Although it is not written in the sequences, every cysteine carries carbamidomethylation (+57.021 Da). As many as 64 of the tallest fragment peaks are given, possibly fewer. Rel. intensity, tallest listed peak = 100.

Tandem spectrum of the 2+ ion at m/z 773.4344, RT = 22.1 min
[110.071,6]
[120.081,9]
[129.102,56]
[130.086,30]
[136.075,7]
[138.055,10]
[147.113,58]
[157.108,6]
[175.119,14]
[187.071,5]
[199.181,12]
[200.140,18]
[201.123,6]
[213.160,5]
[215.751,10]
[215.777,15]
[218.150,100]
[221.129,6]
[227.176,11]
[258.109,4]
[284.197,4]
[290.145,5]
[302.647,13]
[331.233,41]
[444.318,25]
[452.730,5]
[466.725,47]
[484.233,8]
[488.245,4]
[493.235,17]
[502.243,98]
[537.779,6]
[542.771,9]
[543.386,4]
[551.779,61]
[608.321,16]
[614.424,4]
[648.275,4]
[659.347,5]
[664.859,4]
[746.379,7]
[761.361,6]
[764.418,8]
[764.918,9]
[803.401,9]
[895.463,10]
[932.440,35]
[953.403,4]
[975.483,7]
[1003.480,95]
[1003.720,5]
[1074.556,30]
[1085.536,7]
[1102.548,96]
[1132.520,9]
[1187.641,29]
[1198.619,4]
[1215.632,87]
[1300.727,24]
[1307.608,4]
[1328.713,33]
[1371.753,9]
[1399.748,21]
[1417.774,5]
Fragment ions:
y2: 218.150
b11²⁺: 502.243
b12: 1102.548
b11: 1003.480
b13: 1215.632
b12²⁺: 551.779
y1: 147.113
y1-H2O: 129.102
b10²⁺: 466.725
y3: 331.233
b10: 932.440
b14: 1328.713
y1-NH3: 130.086
a12: 1074.556
a13: 1187.641
y4: 444.318
a14: 1300.727
b15: 1399.748
y2-H2O: 200.140
b11-H2O²⁺: 493.235
b13²⁺: 608.321
internal LI-CO: 199.181
internal LI: 227.176
b12-H2O²⁺: 542.771
precursor-NH3²⁺: 764.918
y15-H2O: 1371.753
b9: 803.401
a11: 975.483
b8: 746.379
y2-NH3: 201.123
internal GE: 187.071
internal VL: 213.160
b7: 659.347
b14²⁺: 664.859
y5: 543.386
internal GEA: 258.109
y6: 614.424
internal AVL: 284.197
Rank 1: RLTGGSSSGEAVLIAK, near certain
Mods: none; Molecular formula: C65H116N20O23; Intensity explained: 86%; Bonds covered: 9 of 15; From protein: Fatty acid amide hydrolase 1 (EmuJ_000743700, A0A068YC55); Position in protein: 220-235; Taxon: Echinococcus multilocularis; Observed mass: 1544.854 Da; Order taken from the database: R1-S7

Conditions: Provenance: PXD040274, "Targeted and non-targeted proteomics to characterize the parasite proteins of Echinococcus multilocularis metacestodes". The sample was sourced from Echinococcus multilocularis. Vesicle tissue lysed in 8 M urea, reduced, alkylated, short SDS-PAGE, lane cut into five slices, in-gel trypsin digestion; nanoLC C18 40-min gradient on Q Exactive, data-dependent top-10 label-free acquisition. The sample: material: metacestode vesicle tissue; method: nanoLC C18, Q Exactive, data-dependent label-free. Peptides were produced with trypsin as the protease. Spectra were acquired by HCD fragmentation.